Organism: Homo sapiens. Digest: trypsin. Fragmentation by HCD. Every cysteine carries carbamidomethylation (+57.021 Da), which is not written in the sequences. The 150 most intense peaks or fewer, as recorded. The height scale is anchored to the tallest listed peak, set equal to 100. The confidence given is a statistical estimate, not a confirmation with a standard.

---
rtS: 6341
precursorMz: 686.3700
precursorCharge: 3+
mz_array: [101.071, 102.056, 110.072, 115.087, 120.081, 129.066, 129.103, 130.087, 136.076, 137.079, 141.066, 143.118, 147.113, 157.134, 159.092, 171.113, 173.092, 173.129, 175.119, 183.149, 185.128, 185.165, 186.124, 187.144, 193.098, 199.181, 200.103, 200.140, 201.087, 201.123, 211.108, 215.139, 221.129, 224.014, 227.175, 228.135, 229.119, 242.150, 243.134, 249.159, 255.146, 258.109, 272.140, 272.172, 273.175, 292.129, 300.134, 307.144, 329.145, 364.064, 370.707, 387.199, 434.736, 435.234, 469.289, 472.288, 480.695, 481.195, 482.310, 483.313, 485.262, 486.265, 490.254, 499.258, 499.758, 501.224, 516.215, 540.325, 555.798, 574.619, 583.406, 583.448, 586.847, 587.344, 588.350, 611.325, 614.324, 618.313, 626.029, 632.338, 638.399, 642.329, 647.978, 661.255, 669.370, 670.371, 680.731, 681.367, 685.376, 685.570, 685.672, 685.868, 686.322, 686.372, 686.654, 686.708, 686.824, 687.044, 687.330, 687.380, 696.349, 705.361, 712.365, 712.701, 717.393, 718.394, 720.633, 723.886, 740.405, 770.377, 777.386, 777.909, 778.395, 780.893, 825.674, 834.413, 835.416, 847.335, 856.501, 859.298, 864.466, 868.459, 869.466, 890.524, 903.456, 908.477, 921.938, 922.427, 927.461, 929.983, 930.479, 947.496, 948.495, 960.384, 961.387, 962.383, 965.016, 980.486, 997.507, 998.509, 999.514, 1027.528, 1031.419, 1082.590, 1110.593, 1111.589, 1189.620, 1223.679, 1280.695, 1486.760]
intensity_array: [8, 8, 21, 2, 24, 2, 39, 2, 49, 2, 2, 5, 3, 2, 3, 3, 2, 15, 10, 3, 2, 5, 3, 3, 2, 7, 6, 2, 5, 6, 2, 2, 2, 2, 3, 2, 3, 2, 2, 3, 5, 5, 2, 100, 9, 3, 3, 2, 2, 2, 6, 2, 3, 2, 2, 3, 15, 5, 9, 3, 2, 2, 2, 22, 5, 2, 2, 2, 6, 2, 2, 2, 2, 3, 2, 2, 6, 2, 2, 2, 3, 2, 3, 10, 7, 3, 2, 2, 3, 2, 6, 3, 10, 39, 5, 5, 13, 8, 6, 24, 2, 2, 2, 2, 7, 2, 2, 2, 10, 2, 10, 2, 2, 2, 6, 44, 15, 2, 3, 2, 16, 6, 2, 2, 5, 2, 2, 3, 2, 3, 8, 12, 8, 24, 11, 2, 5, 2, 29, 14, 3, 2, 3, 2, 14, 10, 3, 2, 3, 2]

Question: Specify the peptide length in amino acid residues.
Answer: Number of residues: 18.

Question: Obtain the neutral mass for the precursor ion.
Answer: The expression (m/z − 1.00728) × 3 evaluates to 2056.088 Da.

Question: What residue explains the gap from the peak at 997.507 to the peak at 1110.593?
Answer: Subtraction gives 113.086, which matches the residue mass of leucine or isoleucine (L/I) (113.084).

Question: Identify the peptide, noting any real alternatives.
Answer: ARLQAEAQELLGYQVDPR, 0.90

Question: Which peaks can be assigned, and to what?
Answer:
mz,ion
272.17,y2
136.08,immonium Y
834.41,y7
997.51,b9
499.26,b9++
835.42,y7 13C
998.51,b9 13C
1110.59,b10
947.50,y8
175.12,y1
1111.59,b10 13C
777.39,y6
740.41,b7
273.18,y2 13C
948.50,y8 13C
102.06,immonium E
101.07,immonium Q
199.18,internal LL-CO
669.37,b6
370.71,b7++
614.32,y5
555.80,b10++
868.46,b8
200.10,internal QA
258.11,internal QE
499.76,b9++ 13C
201.09,internal AE
255.15,y2-NH3
143.12,internal LG-CO
292.13,internal YQ
171.11,internal LG
670.37,b6 13C
434.74,b8++
999.51,b9 13C2
1280.70,b12
227.18,internal LL
1189.62,y10
486.27,y4
228.14,internal QV
469.29,b4
1223.68,b11
540.33,b5
243.13,internal EL
242.15,internal LQ
778.40,y6 13C
173.09,internal AE-CO
869.47,b8 13C
329.15,internal QAE
387.20,y3
200.14,internal QV-CO
215.14,internal EL-CO
980.49,b9-NH3
137.08,immonium Y 13C
1082.59,a10
632.34,b12-NH3++
435.23,b8++ 13C
490.25,b9-H2O++

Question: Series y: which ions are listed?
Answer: y1, y2, y3, y4, y5, y6, y7, y8 and y10.

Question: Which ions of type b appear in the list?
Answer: b4, b5, b6, b7, b8, b9, b10, b11 and b12.